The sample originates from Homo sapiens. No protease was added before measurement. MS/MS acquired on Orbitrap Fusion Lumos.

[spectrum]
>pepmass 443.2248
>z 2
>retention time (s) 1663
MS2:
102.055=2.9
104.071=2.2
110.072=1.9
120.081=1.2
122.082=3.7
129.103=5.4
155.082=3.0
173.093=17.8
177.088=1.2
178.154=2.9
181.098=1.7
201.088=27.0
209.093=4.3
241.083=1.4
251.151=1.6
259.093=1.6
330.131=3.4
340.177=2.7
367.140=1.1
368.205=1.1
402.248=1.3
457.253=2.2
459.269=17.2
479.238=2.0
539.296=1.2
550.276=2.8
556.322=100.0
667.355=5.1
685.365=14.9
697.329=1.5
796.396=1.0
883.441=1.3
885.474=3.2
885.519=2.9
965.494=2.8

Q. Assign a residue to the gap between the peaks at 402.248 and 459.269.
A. A residue mass of 57.021, that of glycine (G), matches the observed gap of 57.021.

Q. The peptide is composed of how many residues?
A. The peptide is 9 residues long.

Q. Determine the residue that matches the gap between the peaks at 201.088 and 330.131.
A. Here the gap is 129.043, a match for glutamate (E) with its residue mass of 129.043.

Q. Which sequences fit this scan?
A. AEEPGGRAV
Est. probability: 0.99

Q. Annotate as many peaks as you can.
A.
- y6, 556.322
- b2, 201.088
- a2, 173.093
- y5, 459.269
- y7, 685.365
- y7-H2O, 667.355
- b3, 330.131
- internal-PG, 155.082
- imm E, 102.055
- internal-EE, 259.093
- b7, 697.329
- internal-EE-H2O, 241.083
- y4, 402.248
- y6-NH3, 539.296
- internal-PGGR, 368.205
- y8-H2O, 796.396

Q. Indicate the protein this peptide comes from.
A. Storkhead-box protein 1 (STOX1, Q6ZVD7), residues 28 to 36.